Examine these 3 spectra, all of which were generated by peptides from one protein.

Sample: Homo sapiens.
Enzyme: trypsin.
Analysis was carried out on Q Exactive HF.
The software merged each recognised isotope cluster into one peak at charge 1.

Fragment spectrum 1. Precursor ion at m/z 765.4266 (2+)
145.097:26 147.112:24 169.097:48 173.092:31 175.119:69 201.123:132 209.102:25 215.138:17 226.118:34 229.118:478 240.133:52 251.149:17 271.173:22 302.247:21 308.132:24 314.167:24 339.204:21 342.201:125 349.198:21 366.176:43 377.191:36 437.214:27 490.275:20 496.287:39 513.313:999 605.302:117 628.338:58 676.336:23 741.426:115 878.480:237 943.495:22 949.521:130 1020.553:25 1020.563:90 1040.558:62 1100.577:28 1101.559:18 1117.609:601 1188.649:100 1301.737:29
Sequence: VEIAPAAHLDPQLR - 0.99
Fragment annotation:
- 175.119: y1 +R
- 513.313: y4 +PQL
- 628.338: y5 +D
- 741.426: y6 +L
- 878.480: y7 +H
- 949.521: y8 +A
- 1020.563: y9 +A
- 1117.609: y10 +P
- 1188.649: y11 +A
- 1301.737: y12 +I
- 229.118: b2 +VE
- 342.201: b3 +I
- 271.173: y2-NH3
- 496.287: y4-NH3
- 1100.577: y10-NH3
- 201.123: a2
- 169.097: int AP
- 209.102: int AH
- 226.118: int PQ
- 240.133: int APA
- 251.149: int HL
- 339.204: int PQL
- 366.176: int HLD
- 377.191: int PAAH
- 437.214: int AHLD
- 490.275: int PAAHL
- 605.302: int PAAHLD

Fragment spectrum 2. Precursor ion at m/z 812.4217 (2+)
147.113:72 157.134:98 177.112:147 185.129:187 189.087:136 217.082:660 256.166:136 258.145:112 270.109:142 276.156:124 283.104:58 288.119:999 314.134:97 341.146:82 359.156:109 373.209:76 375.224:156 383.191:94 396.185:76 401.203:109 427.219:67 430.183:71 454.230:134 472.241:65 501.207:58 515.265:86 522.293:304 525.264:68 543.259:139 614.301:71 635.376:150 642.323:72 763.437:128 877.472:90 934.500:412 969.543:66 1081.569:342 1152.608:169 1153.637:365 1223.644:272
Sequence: SEALAAFGNGALFVEK - 0.99
Fragment annotation:
- 147.113: y1 +K
- 276.156: y2 +E
- 375.224: y3 +V
- 522.293: y4 +F
- 635.376: y5 +L
- 763.437: y7 +GA
- 877.472: y8 +N
- 934.500: y9 +G
- 1081.569: y10 +F
- 1152.608: y11 +A
- 1223.644: y12 +A
- 217.082: b2 +SE
- 288.119: b3 +A
- 401.203: b4 +L
- 472.241: b5 +A
- 258.145: y2-H2O
- 270.109: b3-H2O
- 383.191: b4-H2O
- 454.230: b5-H2O
- 525.264: b6-H2O
- 189.087: a2
- 373.209: a4
- 157.134: int AL-CO
- 185.129: int AL
- 256.166: int ALA

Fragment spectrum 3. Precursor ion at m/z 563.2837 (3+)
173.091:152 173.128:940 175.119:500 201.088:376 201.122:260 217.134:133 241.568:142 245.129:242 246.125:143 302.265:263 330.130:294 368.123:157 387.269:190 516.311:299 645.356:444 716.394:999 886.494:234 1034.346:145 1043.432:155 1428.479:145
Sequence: SLQYYM[+15.9949]GLAEELVR - 0.99
Fragment annotation:
- 175.119: y1 +R
- 387.269: y3 +LV
- 516.311: y4 +E
- 645.356: y5 +E
- 716.394: y6 +A
- 886.494: y8 +GL
- 201.122: b2 +SL
- 173.128: a2
- 173.091: int AE-CO
- 201.088: int AE
- 330.130: int AEE
- 368.123: int YM[+15.9949]G

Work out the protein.
Pyruvate carboxylase, mitochondrial (PC, P11498).

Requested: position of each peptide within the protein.
SEALAAFGNGALFVEK (222-237), VEIAPAAHLDPQLR (275-288), SLQYYMGLAEELVR (719-732).

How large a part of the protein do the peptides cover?
4% of the protein: 44 of 1178 residues.